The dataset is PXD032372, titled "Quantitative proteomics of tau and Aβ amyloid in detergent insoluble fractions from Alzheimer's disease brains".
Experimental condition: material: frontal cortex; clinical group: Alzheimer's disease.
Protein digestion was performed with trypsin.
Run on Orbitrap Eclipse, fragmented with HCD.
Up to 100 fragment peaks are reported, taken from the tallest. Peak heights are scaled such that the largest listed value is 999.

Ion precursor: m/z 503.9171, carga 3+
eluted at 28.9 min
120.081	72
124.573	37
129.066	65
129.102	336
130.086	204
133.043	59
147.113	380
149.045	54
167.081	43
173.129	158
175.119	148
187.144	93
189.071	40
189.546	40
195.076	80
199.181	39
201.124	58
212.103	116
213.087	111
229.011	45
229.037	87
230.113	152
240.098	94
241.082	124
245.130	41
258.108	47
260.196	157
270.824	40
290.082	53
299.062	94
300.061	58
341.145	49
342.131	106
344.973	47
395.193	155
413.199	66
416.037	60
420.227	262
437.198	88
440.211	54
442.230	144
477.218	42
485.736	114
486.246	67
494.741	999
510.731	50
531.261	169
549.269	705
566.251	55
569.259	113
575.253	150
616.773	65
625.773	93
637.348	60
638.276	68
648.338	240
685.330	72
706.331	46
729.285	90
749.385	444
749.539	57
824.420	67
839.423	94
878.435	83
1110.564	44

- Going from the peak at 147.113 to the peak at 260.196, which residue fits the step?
  It works out to 113.083, which fits leucine or isoleucine (L/I) (residue mass 113.084).

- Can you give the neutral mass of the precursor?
  The neutral mass is 1508.729 Da, from (m/z − 1.00728) × 3.

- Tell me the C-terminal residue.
  Lysine, symbol K.

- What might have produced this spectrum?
  1. RKPC[Carbamidomethyl]ESDFETIK	99%

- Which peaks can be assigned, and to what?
  120.08 -> imm(F), 129.10 -> y1-18, 130.09 -> y1-17, 133.04 -> imm(C(cam)), 147.11 -> y1, 260.20 -> y2, 437.20 -> b7^2, 510.73 -> b8^2, 566.25 -> b9-18^2, 575.25 -> b9^2, 616.77 -> b10-18^2, 625.77 -> b10^2, 637.35 -> y5, 839.42 -> y7

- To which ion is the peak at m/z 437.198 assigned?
  m/z 437.198 is b7^2: the first 7 residues (RKPCESD), charge 2+.

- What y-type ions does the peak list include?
  y1, y2, y5 and y7.